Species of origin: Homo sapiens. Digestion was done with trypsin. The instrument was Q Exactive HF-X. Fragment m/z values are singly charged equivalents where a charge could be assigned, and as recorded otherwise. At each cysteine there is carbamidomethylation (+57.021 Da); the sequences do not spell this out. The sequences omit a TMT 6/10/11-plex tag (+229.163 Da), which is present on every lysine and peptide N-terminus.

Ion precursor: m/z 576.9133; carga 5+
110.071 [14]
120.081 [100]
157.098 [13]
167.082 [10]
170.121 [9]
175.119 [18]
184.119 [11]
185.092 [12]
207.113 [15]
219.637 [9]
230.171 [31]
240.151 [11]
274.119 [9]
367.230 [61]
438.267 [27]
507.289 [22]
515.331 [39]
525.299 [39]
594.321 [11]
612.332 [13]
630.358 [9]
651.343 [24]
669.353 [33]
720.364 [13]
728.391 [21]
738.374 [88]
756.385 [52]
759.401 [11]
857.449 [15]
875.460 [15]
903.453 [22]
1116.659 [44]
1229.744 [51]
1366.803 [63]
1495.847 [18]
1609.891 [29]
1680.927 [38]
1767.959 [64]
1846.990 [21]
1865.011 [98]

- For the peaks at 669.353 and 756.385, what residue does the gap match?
  The difference is 87.032, which corresponds to serine (S), residue mass 87.032.

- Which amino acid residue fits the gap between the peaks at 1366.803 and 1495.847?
  The spacing of 129.044 matches glutamate (E), whose residue mass is 129.043.

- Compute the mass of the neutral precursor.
  Evaluating 5 × (m/z − 1.00728) gives 2879.530 Da.

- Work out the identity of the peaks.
  110.07 imm. H
120.08 imm. F
157.10 internal PS-28
167.08 internal PS-18
175.12 y(1)
184.12 b(1)^2
185.09 internal PS
219.64 b(2)^2
230.17 cleaved tag
367.23 b(1)
438.27 b(2)
507.29 b(3)-18
515.33 y(4)
525.30 b(3)
594.32 b(4)-18
612.33 b(4)
630.36 y(5)
651.34 b(5)-18
669.35 b(5)
728.39 a(6)
738.37 b(6)-18
756.39 b(6)
759.40 y(6)
875.46 a(7)
903.45 b(7)
1116.66 y(7)
1229.74 y(8)
1366.80 y(9)
1495.85 y(10)
1609.89 y(11)
1680.93 y(12)
1767.96 y(13)
1846.99 y(14)-18
1865.01 y(14)

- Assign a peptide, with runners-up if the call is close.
  HASSGSFLPSANEHLKEDLNLR (0.99)

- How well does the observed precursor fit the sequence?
  The calculated value is m/z 576.9132, and the resulting error is +0.2 ppm.

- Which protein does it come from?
  Glutaredoxin-3 (GLRX3, O76003), residues 115 to 136.

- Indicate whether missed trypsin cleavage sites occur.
  After K16; 1 in total.